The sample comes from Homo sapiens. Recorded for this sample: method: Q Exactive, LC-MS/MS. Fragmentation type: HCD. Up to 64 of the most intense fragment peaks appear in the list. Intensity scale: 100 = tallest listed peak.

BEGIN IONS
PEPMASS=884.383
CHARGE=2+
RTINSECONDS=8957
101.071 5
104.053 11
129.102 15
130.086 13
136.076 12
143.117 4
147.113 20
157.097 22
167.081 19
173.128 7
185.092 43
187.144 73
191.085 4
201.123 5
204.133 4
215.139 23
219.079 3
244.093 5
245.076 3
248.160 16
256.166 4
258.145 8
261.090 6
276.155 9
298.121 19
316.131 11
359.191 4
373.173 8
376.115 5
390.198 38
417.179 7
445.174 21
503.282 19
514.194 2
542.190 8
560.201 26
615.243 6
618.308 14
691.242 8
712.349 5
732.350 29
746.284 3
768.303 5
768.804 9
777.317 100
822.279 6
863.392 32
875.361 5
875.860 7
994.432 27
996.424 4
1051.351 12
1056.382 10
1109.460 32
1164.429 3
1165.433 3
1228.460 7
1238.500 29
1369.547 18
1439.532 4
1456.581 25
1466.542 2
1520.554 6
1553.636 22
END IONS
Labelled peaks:
147.113 y1 +K
276.155 y2 +E
390.198 y3 +N
503.282 y4 +I
618.308 y5 +D
732.350 y6 +N
863.392 y7 +M
994.432 y8 +M
1109.460 y9 +D
1238.500 y10 +E
1369.547 y11 +M
1456.581 y12 +S
1553.636 y13 +P
777.317 y13++
215.139 b2 +TL
129.102 y1-H2O
130.086 y1-NH3
258.145 y2-H2O
373.173 y3-NH3
768.804 y13-NH3++
187.144 a2
157.097 int. PS-CO
167.081 int. PS-H2O
185.092 int. PS
191.085 int. SM-CO
219.079 int. SM
244.093 int. NE
245.076 int. ED
261.090 int. ME
298.121 int. PSM-H2O
316.131 int. PSM
376.115 int. MED
445.174 int. PSME
560.201 int. PSMED
691.242 int. PSMEDM
104.053 immonium M
First choice: TLPSMEDMMNDINEK
ID confidence: 99%
Close rivals: n/a
Elemental formula: C71H118N18O28S3
Calculated mass: 1766.7525 Da
Source protein: Flavin-containing monooxygenase 3 (FMO3, P31513)
Residues: 398-412
Protein's organism: Homo sapiens
Precursor neutral mass: 1766.751 Da